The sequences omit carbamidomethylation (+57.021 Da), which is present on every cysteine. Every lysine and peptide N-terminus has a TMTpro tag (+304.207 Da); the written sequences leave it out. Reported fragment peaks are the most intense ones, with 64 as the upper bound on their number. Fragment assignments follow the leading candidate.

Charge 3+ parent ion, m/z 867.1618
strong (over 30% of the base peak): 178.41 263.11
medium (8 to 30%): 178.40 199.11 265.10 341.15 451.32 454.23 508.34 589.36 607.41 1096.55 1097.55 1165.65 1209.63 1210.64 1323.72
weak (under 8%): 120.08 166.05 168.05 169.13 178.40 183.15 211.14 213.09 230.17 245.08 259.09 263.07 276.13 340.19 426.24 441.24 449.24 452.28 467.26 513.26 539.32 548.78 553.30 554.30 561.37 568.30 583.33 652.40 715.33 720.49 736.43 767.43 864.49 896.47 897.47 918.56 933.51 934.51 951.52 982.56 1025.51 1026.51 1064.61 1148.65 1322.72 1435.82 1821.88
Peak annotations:
m/z 451.32: y1
m/z 508.34: y2
m/z 607.41: y3
m/z 720.49: y4
m/z 982.56: y6
m/z 589.36: b4
m/z 736.43: b5
m/z 864.49: b6
m/z 951.52: b7
m/z 1064.61: b8
m/z 1165.65: b9
m/z 918.56: y6-CH4SO
m/z 539.32: y7-H2O²⁺
m/z 933.51: b7-H2O
m/z 561.37: a4
m/z 340.19: internal PIE
m/z 441.24: internal TPIE
m/z 568.30: internal PIEID
m/z 715.33: internal PIEIDM[Oxidation]
m/z 120.08: imm F
Rank 1: AGGVFQSITPIEIDM[Oxidation]IVGK
Estimated probability: 0.99
Mods: oxidation on M15 | Formula: C105[13C]14H197N23[15N]4O34S | Matched intensity: 24% | Cleavages seen: 11 of 18 | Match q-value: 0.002 | Protein: Profilin-2 (PFN2, P35080) | Precursor neutral mass: 2598.464 Da | Residues whose order the peaks leave open: A1-V4, P10-I13, D14-M15

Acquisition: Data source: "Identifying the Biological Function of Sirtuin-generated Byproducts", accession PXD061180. Organism: Homo sapiens. Protein digestion was performed with trypsin. Acquisition: HCD on Orbitrap Fusion Lumos.